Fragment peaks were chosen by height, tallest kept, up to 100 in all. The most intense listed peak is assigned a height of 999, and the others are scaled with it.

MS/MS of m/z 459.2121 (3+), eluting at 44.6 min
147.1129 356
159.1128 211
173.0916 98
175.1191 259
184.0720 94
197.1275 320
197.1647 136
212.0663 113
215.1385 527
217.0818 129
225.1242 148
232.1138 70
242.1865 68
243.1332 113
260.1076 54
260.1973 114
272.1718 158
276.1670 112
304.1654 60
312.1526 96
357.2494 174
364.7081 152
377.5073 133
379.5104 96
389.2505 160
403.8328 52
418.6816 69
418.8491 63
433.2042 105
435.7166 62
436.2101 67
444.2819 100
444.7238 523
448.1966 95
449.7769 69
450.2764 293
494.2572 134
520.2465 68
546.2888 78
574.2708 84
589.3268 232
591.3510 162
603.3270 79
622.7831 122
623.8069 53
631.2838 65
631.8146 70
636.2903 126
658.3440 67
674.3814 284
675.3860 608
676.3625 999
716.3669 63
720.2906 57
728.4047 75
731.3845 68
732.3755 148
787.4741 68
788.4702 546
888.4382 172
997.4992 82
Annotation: 147.1129 = y1 +K | 260.1973 = y2 +L | 357.2494 = y3 +P | 444.2819 = y4 +S | 591.3510 = y5 +F | 728.4047 = y6 +H | 364.7081 = y6^2+ | 888.4382 = y7 +C[+57.0215] | 444.7238 = y7^2+ | 494.2572 = y8^2+ +V | 574.2708 = y9^2+ +C[+57.0215] | 242.1865 = y2-H2O | 435.7166 = y7-H2O^2+ | 436.2101 = y7-NH3^2+ | 622.7831 = y10-NH3^2+ | 212.0663 = b2-NH3
Proposed peptide: NNC[+57.0215]VC[+57.0215]HFSPLK, probability 0.99
Elemental formula: C58H90N18O17S2; Theoretical neutral mass: 1374.6173 Da; Error: -2.0 ppm; Backbone bonds with an ion: 9 of 10; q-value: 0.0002; Protein match: Proliferation-associated protein 2G4 (Pa2g4, G3HRK0); Protein's organism: Cricetulus griseus; Order not fixed by the main ion series: none

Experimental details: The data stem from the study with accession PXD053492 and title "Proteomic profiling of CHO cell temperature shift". Species sampled: Cricetulus griseus. Cells were lysed in RIPA buffer with sonication, then digested with trypsin by semi-automated SP3. Peptides were separated by nano C18 reversed-phase LC with a 150 min gradient and analysed by Orbitrap DDA (top 20 HCD) in positive mode. Conditions of this sample: strain: CHO-K1 (monoclonal antibody producing); material: cells; medium: SFM-II; treatment: temperature shift to 31 °C. Proteins were cut into peptides with trypsin. The instrument in this experiment was Orbitrap Eclipse; ions were fragmented by HCD.